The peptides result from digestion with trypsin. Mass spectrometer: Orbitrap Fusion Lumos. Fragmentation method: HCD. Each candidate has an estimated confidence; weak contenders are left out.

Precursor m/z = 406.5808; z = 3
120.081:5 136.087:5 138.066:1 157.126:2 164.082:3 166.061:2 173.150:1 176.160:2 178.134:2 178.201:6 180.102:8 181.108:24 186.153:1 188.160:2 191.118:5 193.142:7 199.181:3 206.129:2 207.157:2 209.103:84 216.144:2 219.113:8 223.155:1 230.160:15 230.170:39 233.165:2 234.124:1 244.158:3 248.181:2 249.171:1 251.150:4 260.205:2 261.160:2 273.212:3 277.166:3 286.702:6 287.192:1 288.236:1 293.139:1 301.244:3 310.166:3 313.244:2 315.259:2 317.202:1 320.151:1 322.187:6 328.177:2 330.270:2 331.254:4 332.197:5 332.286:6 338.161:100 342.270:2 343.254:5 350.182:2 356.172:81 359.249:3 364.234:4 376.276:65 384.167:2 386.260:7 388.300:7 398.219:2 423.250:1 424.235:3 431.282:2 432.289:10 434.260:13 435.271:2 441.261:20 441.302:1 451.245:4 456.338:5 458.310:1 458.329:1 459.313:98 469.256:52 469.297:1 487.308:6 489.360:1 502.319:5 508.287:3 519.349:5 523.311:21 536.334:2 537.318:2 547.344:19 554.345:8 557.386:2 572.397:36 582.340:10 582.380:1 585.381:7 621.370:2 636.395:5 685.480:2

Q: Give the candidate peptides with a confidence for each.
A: HAFLILM[Oxidation]K[TMT6plex]
Chance of being right: 99%

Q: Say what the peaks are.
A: immonium F (120.081), a2 (181.108), int(AF-CO) (191.118), b2 (209.103), int(AF) (219.113), tag ion (230.170), int(FL-CO) (233.165), int(FL) (261.160), a3 (328.177), int(AFL) (332.197), b3-H2O (338.161), b3 (356.172), y1-NH3 (359.249), y1 (376.276), a4 (441.261), b4-H2O (451.245), y2-CH4SO (459.313), b4 (469.256), y2 (523.311), a5 (554.345), y3-CH4SO (572.397), b5 (582.340), y3 (636.395), y4-CH4SO (685.480)

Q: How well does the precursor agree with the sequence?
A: That is an error of +0.1 ppm, since the calculated m/z is 406.5808.

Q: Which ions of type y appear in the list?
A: y1, y2 and y3.

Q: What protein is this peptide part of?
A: Cytochrome P450 2F2 (Cyp2f2, P33267), residues 309 to 316.